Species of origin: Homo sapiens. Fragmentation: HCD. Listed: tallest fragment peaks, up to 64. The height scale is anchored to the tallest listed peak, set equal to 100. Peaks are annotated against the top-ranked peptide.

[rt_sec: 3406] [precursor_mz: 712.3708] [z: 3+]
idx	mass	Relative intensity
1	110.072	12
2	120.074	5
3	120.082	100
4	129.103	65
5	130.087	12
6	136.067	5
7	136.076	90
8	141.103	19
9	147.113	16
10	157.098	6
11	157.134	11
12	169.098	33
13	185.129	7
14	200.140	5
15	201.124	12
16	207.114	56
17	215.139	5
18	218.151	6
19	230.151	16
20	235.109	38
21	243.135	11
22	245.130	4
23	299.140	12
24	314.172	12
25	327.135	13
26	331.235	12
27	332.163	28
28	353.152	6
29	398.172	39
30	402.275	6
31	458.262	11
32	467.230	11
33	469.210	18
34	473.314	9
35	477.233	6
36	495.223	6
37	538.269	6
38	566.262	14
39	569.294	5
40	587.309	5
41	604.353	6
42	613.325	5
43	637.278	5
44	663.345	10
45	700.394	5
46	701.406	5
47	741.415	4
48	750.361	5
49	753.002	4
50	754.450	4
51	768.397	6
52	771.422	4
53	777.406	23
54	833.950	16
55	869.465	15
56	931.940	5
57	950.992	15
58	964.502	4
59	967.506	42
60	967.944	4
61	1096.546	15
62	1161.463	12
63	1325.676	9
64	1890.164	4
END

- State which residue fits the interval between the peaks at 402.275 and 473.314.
  A residue mass of 71.037, that of alanine (A), matches the observed gap of 71.039.

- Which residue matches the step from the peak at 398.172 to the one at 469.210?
  Difference 71.038, in line with alanine (A) (residue mass 71.037).

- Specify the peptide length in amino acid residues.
  Its length is 19 residues.

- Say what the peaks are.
  Imm-H: 110.072
y1-H2O: 129.103
y1-NH3: 130.087
Imm-Y: 136.076
y1: 147.113
internal-AI-CO: 157.134
internal-AI: 185.129
y2-H2O: 200.140
y2-NH3: 201.124
a2: 207.114
internal-IE-CO: 215.139
y2: 218.151
internal-TK: 230.151
b2: 235.109
internal-IE: 243.135
internal-YY-CO: 299.140
internal-AIE: 314.172
internal-YY: 327.135
y3: 331.235
b3: 398.172
y4: 402.275
internal-EVTK: 458.262
b4: 469.210
y5: 473.314
internal-YAIE: 477.233
y6: 604.353
internal-PEHMAA: 637.278
y12++: 663.345
y7: 741.415
y14-H2O++: 768.397
y14++: 777.406
y15++: 833.950
y16++: 869.465
y17++: 950.992
y9: 967.506
y10: 1096.546

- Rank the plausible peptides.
  AYYAIEVTKEPEHMAALAK
Assignment confidence: 0.99

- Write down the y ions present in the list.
  y1, y2, y3, y4, y5, y6, y7, y9, y10, y12, y14, y15, y16 and y17.